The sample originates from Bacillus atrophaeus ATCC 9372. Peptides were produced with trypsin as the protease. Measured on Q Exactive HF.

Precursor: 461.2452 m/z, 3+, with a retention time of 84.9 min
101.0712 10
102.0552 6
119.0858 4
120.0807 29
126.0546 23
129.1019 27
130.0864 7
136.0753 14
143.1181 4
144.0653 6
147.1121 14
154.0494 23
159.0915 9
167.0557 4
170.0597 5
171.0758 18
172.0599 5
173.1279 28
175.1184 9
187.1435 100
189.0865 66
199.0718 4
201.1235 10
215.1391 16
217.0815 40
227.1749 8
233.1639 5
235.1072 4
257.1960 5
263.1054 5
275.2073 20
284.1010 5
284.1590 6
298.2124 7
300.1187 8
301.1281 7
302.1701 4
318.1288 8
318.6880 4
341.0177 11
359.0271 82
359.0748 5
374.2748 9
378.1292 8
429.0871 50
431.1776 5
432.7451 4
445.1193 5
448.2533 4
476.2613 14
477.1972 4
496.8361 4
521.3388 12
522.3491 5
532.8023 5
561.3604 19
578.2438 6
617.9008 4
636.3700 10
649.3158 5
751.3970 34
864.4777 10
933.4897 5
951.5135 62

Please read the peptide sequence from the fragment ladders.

Precursor at m/z 461.2452 and 3+, hence neutral mass 1380.714 Da.

y ions: C-terminus first, starting mass water plus a proton (19.018):
y1 147.1121: +128.0943 = K
y2 275.2073: +128.0952 = K
y3 374.2748: +99.0675 = V
y4 521.3388: +147.0640 = F
y5 636.3700: +115.0312 = D
y6 751.3970: +115.0270 = D
y7 864.4777: +113.0807 = L/I
y8 951.5135: +87.0358 = S
Difference between MH+ and the last y ion: 430.21 = a gap that this step does not resolve

Beginning at a proton (1.007), read the b ions from the N-terminus:
b2 217.0815: +216.0742 = possibly D + T, or E + S
b3 318.1288: +101.0473 = T

Given the precursor mass, the b ion at 318.1288 and the y ion at 951.5135 break bonds that are 113.09 apart: L/I

Putting the steps together: {216.0742}TLSLDDFVKK. This is not a full sequence. L stands for leucine or isoleucine, which have the same mass.

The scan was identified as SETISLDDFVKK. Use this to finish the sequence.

SE accounts for the 216.0742 gap (calc. 216.075).
Whole peptide: calculated 1380.714 Da, measured 1380.714.

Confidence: 0.99
Ion assignments:
102.06  E immonium
120.08  F immonium
129.10  y1-H2O
130.09  y1-NH3
147.11  y1
189.09  a2
199.07  b2-H2O
217.08  b2
257.20  y2-H2O
275.21  y2
284.16  int(TIS-H2O)
300.12  b3-H2O
302.17  int(TIS)
318.13  b3
318.69  y5²⁺
374.27  y3
378.13  int(DDF)
431.18  int(SLDD)
432.75  y7²⁺
476.26  y8²⁺
477.20  int(DDFV)
521.34  y4
532.80  y9²⁺
636.37  y5
751.40  y6
864.48  y7
951.51  y8